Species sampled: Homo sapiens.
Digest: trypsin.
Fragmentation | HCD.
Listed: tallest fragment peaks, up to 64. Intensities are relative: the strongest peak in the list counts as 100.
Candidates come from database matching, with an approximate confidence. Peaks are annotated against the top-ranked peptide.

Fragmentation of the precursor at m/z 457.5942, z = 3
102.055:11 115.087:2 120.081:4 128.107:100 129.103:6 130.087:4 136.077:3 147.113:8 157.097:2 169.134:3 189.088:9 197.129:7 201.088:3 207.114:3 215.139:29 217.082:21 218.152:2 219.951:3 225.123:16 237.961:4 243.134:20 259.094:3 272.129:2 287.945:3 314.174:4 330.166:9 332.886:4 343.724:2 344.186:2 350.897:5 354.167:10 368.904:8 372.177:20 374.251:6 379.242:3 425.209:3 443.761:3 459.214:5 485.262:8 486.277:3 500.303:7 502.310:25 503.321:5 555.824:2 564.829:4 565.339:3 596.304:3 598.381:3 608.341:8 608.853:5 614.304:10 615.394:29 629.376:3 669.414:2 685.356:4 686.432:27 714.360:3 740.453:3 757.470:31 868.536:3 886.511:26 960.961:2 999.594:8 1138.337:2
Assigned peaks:
immonium E 102.06
a1 128.11
y1-H2O 129.10
y1-NH3 130.09
y1 147.11
SE-CO internal 189.09
EA internal 201.09
a2 215.14
SE internal 217.08
y2 218.15
b2-H2O 225.12
b2 243.13
LEA internal 314.17
SEL internal 330.17
y6++ 343.72
a3 344.19
b3-H2O 354.17
b3 372.18
y3 374.25
y7++ 379.24
y8++ 443.76
b4 485.26
y9++ 500.30
y4 502.31
y10-H2O++ 555.82
y10++ 564.83
y11++ 608.34
b5 614.30
y5 615.39
y6-NH3 669.41
y6 686.43
y7-NH3 740.45
y7 757.47
y8 886.51
y9 999.59
Putative peptide: [Acetyl]-LSELEAALQRAK
Probability correct: 99%
Not ruled out: n/a
Modifications: acetylation on the N-terminus | Formula: C59H103N17O20 | Precursor error: +3.1 ppm | Taxon: Homo sapiens | Measured neutral mass: 1369.761 Da